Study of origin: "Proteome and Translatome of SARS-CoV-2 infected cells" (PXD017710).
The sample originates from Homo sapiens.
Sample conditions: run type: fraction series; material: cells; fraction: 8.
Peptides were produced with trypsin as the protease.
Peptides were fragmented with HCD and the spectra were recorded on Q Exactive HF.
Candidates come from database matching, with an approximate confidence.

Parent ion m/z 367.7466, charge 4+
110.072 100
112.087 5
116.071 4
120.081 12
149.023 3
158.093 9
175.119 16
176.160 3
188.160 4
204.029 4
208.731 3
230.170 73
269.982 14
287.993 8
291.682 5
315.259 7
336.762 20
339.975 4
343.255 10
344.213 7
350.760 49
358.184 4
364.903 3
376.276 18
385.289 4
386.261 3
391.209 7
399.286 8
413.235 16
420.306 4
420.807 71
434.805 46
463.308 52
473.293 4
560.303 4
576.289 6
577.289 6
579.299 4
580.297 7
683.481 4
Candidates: {"(+229.16)-LK(+229.16)PAHSK(+229.16)": 0.99}
Monoisotopic mass: 1466.9542 Da; Explained intensity: 59%; Backbone bonds with an ion: 6 of 6; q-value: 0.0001; Organism: Homo sapiens
Explained peaks:
110.072 100 imm. H
112.087 5 unknown
116.071 4 unknown
120.081 12 unknown
149.023 3 unknown
158.093 9 unknown
175.119 16 unknown
176.160 3 unknown
188.160 4 unknown
204.029 4 unknown
208.731 3 unknown
230.170 73 cleaved tag
269.982 14 unknown
287.993 8 unknown
291.682 5 y3-H2O 2+
315.259 7 a1
336.762 20 unknown
339.975 4 unknown
343.255 10 b1
344.213 7 unknown
350.760 49 b2 2+
358.184 4 unknown
364.903 3 b6 3+
376.276 18 y1
385.289 4 unknown
386.261 3 unknown
391.209 7 unknown
399.286 8 b3 2+
413.235 16 unknown
420.306 4 unknown
420.807 71 unknown
434.805 46 b4 2+
463.308 52 y2
473.293 4 unknown
560.303 4 unknown
576.289 6 unknown
577.289 6 unknown
579.299 4 unknown
580.297 7 unknown
683.481 4 b2-NH3